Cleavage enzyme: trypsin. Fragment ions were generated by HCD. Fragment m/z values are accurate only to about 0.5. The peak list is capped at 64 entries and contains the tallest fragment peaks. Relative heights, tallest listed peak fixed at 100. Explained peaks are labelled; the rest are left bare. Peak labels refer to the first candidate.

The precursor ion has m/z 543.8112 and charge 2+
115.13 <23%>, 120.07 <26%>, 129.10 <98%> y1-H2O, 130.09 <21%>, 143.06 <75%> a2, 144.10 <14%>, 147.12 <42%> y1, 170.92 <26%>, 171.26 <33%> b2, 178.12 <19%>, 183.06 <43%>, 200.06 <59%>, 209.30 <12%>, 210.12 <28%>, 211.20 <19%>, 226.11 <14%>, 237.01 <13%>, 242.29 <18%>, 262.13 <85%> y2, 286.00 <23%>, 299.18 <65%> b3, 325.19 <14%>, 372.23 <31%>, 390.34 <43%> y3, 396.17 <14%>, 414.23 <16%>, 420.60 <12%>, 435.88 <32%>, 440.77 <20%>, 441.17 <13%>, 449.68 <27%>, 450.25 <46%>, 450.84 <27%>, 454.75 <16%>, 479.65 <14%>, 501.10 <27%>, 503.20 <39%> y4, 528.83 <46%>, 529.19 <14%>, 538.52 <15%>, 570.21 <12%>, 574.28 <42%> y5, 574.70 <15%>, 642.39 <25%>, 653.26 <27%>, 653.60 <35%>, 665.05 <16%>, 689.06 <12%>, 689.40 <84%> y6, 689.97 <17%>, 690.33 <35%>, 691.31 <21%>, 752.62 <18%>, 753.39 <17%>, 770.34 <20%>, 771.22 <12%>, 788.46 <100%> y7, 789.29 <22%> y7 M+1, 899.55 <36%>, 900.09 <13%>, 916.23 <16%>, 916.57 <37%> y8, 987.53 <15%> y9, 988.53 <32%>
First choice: VAQVDALKDK, probability 0.99
Modified residues: none
Elemental formula: C47H83N13O16
Bond coverage: 9 of 9
Neutral mass: 1085.608 Da